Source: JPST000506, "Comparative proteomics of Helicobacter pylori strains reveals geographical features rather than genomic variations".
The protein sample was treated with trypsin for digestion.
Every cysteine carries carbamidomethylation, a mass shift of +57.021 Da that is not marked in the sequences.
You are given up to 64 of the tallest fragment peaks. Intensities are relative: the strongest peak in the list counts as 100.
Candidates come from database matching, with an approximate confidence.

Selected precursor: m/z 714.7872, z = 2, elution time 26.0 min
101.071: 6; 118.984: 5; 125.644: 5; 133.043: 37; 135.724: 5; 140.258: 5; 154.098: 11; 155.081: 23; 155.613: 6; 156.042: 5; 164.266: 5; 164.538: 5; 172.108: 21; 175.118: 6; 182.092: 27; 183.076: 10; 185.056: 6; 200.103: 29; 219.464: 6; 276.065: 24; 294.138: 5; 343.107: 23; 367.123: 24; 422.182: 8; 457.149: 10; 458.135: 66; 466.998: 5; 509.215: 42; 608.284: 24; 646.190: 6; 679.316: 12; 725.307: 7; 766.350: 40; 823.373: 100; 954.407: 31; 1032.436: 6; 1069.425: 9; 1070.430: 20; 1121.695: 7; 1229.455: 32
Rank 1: QACDMGSAVSCSR (99%)
Mods: only the fixed ones
Elemental formula: C52H89N19O22S3
Explained intensity: 78%
Bond coverage: 10 of 12
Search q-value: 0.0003
Protein match: Putative beta-lactamase HcpE (hcpE, O25021)
Protein positions: 268-280
Protein's organism: Helicobacter pylori
Stretches of unproven order: Q1-A2, C11-S12
Annotation:
- y1+, 175.118
- y3+, 422.182
- y4+, 509.215
- y5+, 608.284
- y6+, 679.316
- y7+, 766.350
- y8+, 823.373
- y9+, 954.407
- y10+, 1069.425
- y11+, 1229.455
- b2+, 200.103
- b2-H2O+, 182.092
- b2-NH3+, 183.076
- b3-NH3+, 343.107
- b4-H2O+, 457.149
- b4-NH3+, 458.135
- b6-NH3+, 646.190
- a1+, 101.071
- a2+, 172.108
- int(CD), 276.065
- imm C(cam), 133.043